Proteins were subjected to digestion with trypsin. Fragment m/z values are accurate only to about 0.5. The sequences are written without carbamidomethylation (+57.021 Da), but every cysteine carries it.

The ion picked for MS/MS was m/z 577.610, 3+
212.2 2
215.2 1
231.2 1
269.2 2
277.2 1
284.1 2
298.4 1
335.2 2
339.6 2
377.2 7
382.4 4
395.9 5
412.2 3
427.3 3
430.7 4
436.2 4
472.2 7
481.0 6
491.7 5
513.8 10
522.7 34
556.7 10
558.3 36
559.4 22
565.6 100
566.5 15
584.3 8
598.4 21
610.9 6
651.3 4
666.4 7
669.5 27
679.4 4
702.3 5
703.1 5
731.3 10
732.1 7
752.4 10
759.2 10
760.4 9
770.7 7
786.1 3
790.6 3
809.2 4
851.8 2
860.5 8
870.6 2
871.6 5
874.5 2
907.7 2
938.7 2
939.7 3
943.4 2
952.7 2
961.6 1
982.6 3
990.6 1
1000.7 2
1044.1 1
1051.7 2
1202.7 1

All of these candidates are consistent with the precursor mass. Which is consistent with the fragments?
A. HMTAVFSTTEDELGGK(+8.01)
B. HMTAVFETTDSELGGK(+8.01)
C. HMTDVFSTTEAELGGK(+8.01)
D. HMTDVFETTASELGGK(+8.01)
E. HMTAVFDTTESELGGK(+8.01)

D - HMTDVFETTASELGGK(+8.01). Matched b and y ion counts: 8 for A, 9 for B, 9 for C, 19 for D and 9 for E.

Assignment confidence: 99%
Peak identities: 382.4 y4, 427.3 y9-H2O++, 522.7 b9-H2O++, 558.3 b10-H2O++, 565.6 y11-H2O++, 584.3 b5, 598.4 y6, 610.9 b11++, 666.4 b12-H2O++, 669.5 y7, 760.4 b14++, 860.5 b7, 871.6 y9, 961.6 b8, 982.6 y10-H2O